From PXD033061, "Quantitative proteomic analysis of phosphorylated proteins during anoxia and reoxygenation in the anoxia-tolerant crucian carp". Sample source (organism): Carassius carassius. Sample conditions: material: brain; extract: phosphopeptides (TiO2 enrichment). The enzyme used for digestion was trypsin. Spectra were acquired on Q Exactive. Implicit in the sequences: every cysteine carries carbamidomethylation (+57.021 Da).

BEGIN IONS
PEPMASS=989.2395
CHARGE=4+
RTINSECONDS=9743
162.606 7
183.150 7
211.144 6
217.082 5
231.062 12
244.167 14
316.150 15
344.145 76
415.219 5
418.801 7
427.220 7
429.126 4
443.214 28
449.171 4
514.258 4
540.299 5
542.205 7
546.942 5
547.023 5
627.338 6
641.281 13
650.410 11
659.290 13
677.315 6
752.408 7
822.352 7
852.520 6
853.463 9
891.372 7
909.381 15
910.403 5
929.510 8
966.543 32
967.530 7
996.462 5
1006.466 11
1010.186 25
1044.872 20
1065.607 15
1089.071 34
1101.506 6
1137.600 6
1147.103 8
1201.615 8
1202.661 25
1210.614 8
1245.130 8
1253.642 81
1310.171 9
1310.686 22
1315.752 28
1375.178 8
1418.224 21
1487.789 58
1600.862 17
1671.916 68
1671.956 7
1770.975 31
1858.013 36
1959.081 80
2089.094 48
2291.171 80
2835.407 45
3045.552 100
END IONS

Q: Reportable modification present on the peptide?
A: No.

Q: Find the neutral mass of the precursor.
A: 3952.929 Da [(m/z − 1.00728) × 4].

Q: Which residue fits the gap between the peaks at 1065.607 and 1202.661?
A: Here the gap is 137.054, a match for histidine (H) with its residue mass of 137.059.

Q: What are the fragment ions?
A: 183.150 is int. PI-28, 211.144 is int. PI, 217.082 is int. SE, 231.062 is b2, 244.167 is y2, 316.150 is a3, 344.145 is b3, 415.219 is a4, 427.220 is int. PISE, 443.214 is b4, 540.299 is int. PISEI, 627.338 is int. PISEIS, 641.281 is b6-18, 659.290 is b6, 752.408 is y7, 822.352 is b7, 853.463 is y8, 891.372 is b8-18, 909.381 is b8, 929.510 is y18^2, 966.543 is y9, 1044.872 is y30^3, 1065.607 is y10, 1089.071 is y21^2, 1101.506 is b10-18, 1137.600 is y22-17^2, 1201.615 is y23-17^2, 1202.661 is y11, 1245.130 is y24-17^2, 1253.642 is y24^2, 1310.171 is y25^2, 1315.752 is y12, 1418.224 is y27^2, 1487.789 is y14, 1600.862 is y15, 1671.916 is y16, 1770.975 is y17, 1858.013 is y18, 1959.081 is y19, 2291.171 is y22, 2835.407 is y27, 3045.552 is y29

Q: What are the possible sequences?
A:
1. DDLVSEYSPISEISQNSMTSVALGDIHVLTGQVSHPK | confident, 99%

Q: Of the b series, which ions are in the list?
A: b2, b3, b4, b6, b7 and b8.